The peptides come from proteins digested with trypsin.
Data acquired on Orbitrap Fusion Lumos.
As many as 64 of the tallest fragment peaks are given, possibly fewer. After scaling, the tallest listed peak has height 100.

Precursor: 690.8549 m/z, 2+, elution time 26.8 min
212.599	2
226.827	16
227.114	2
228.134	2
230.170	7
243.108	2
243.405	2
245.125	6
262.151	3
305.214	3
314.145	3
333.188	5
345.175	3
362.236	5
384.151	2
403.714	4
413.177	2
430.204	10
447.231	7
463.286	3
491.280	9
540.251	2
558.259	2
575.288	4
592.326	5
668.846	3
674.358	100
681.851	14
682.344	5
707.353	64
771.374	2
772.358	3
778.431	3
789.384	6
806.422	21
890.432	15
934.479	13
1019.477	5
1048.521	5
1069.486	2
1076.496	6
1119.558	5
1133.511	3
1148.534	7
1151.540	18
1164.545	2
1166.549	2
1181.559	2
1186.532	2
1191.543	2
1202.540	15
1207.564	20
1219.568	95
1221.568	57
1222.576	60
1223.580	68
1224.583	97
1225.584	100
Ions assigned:
| m/z | ion |
|---|---|
| 262.151 | y2 +SR |
| 333.188 | y3 +A |
| 447.231 | y4 +N |
| 575.288 | y5 +Q |
| 674.358 | y6 +V |
| 789.384 | y7 +D |
| 890.432 | y8 +T |
| 1019.477 | y9 +E |
| 362.236 | b1 +[TMTpro]-G |
| 491.280 | b2 +E |
| 592.326 | b3 +T |
| 707.353 | b4 +D |
| 806.422 | b5 +V |
| 934.479 | b6 +Q |
| 1048.521 | b7 +N |
| 1119.558 | b8 +A |
| 245.125 | y2-NH3 |
| 430.204 | y4-NH3 |
| 558.259 | y5-NH3 |
| 771.374 | y7-H2O |
| 772.358 | y7-NH3 |
| 463.286 | a2 |
| 778.431 | a5 |
| 681.851 | parent-H2O^2 |
| 682.344 | parent-NH3^2 |
| 314.145 | internal QNA |
| 305.214 | cleaved tag |
Leading candidate: [TMTpro]-GETDVQNASR
Confidence: firm
Mods: a TMTpro tag on the N-terminus
Chemical formula: C49[13C]7H94N16[15N]2O22
Theoretical neutral mass: 1379.6966 Da
Error: -1.0 ppm
Intensity explained: 35%
Bonds covered: 8 of 9
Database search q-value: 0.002
Observed mass: 1379.695 Da